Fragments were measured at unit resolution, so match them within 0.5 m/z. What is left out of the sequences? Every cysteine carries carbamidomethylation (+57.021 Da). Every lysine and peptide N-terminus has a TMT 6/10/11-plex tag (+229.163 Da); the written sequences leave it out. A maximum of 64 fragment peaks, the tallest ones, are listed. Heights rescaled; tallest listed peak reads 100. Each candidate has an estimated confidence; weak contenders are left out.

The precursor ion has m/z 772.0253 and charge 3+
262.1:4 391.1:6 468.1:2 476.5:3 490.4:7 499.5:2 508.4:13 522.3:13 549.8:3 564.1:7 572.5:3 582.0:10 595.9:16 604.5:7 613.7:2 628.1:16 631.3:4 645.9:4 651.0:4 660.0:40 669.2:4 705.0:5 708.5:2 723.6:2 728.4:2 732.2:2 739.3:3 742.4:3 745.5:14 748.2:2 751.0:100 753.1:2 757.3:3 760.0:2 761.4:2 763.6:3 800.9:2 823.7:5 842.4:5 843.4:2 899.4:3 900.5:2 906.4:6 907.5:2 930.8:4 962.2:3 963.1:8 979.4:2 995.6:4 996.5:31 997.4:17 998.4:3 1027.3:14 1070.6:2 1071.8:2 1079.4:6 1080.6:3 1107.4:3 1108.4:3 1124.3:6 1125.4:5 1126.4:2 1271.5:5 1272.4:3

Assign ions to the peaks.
{"y2 +SR": 262.1, "y3 +E": 391.1, "y5 +YD": 669.2, "y7 +MV": 899.4, "y8 +P": 996.5, "y10 +FQ": 1271.5, "y11²⁺ +H": 705.0, "y13²⁺ +M[+15.9949]Q": 842.4, "b3 +QCI": 631.3, "b5 +M[+15.9949]Q": 906.4, "b6²⁺ +H": 522.3, "b7²⁺ +F": 595.9, "b8²⁺ +Q": 660.0, "b14²⁺": 1027.3, "b15²⁺ +S": 1070.6, "y7 13C": 900.5, "b5 13C": 907.5, "y8 13C": 997.4, "y10 13C": 1272.4}

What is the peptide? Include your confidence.
QCIM[+15.9949]QHFQPMVYDESR
Estimated probability: 99%

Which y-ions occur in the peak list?
y2, y3, y5, y7, y8, y10, y11 and y13.

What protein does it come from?
Partitioning protein REP1 (REP1, P03871), residues 12 to 27.

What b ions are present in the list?
b3, b5, b6, b7, b8, b14 and b15.

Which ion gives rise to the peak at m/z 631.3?
That's b3 at m/z 631.3, in other words the first 3 residues (QCI), charge 1+.